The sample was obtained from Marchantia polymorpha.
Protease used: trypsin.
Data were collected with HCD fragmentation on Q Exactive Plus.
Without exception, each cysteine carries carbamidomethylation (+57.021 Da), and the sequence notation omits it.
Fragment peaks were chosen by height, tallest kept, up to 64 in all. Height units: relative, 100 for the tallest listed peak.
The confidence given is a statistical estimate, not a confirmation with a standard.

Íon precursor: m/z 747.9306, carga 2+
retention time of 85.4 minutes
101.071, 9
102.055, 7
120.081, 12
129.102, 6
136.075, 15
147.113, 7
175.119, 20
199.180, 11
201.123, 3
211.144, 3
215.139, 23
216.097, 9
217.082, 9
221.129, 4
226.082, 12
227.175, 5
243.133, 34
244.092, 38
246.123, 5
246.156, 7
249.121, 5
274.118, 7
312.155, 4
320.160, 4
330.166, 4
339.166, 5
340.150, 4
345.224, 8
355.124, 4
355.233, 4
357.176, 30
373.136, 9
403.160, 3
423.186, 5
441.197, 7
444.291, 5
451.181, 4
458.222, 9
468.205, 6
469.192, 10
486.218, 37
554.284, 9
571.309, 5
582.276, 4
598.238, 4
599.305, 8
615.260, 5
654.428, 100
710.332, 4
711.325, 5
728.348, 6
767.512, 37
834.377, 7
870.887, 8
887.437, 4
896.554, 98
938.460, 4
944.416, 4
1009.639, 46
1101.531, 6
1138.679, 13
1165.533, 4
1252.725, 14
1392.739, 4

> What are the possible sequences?
LENEIEIPIVVAR (99%)

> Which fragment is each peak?
- y1+, 175.119
- y2+, 246.156
- y3+, 345.224
- y4+, 444.291
- y6+, 654.428
- y7+, 767.512
- y8+, 896.554
- y9+, 1009.639
- y10+, 1138.679
- y11+, 1252.725
- b2+, 243.133
- b3+, 357.176
- b4+, 486.218
- b5+, 599.305
- b6+, 728.348
- b3-H2O+, 339.166
- b3-NH3+, 340.150
- b4-H2O+, 468.205
- b4-NH3+, 469.192
- b5-NH3+, 582.276
- b6-H2O+, 710.332
- a2+, 215.139
- a4+, 458.222
- a5+, 571.309
- int. IP, 211.144
- int. EN-CO, 216.097
- int. EN-H2O, 226.082
- int. EN, 244.092
- int. ENE-H2O, 355.124
- int. ENE, 373.136
- imm(E), 102.055

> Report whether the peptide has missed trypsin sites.
No site was missed.

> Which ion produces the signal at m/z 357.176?
The peak at m/z 357.176 belongs to b3+, i.e. the first 3 residues (LEN), charge 1+.

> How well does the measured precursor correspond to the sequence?
By calculation the m/z is 747.9299, which means an error of +0.9 ppm.

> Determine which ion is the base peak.
m/z 654.428 represents y6+, namely the last 6 residues (PIVVAR), charge 1+.